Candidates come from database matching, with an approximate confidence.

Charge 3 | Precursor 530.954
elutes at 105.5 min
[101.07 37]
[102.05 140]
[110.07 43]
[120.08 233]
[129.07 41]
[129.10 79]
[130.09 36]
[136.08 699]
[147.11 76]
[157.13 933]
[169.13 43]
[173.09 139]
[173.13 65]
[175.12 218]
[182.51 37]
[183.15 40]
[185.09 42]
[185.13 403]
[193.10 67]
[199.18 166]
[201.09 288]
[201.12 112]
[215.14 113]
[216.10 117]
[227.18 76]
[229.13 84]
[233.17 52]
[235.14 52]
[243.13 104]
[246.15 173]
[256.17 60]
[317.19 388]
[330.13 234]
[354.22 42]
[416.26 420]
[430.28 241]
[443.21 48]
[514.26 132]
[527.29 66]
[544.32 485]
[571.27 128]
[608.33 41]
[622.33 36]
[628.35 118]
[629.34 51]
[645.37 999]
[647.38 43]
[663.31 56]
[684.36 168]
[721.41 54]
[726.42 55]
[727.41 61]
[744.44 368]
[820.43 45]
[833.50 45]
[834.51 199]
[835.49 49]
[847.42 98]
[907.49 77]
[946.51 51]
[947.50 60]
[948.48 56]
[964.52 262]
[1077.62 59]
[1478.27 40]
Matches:
#1 AIAEELGYVTNLAAR - 99%
Mods: none
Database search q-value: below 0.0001
Measured neutral mass: 1589.840 Da
Stretches of unproven order: A1-I2, E4-L6
Assignments: 645.37 y6+, 157.13 a2+, 136.08 Y immonium, 544.32 y5+, 185.13 b2+, 317.19 y3+, 744.44 y7+, 201.09 int AE, 964.52 y9+, 430.28 y4+, 330.13 int AEE, 175.12 y1+, 246.15 y2+, 684.36 b7+, 102.05 E immonium, 173.09 int AE-CO, 216.10 int TN, 215.14 int EL-CO, 201.12 int VT, 243.13 int EL, 847.42 b8+, 229.13 y2-NH3+, 907.49 y8+, 527.29 y5-NH3+, 173.13 int VT-CO, 727.41 y7-NH3+, 947.50 y9-NH3+, 256.17 b3+, 726.42 y7-H2O+, 946.51 y9-H2O+, 443.21 int IAEE

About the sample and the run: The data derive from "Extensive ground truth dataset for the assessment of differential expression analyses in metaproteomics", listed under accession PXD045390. FASP (pure cultures, matrix 1) or S-Trap (matrices 2, 3) lysis and tryptic digestion, C18 desalting; peptides mixed at defined ratios; 1 µg on 75 cm C18 nanoLC, 140 min gradient, Orbitrap Exploris 480 DDA top15. The sample was digested using trypsin. The spectra come from Orbitrap Exploris 480, and fragmentation was by HCD.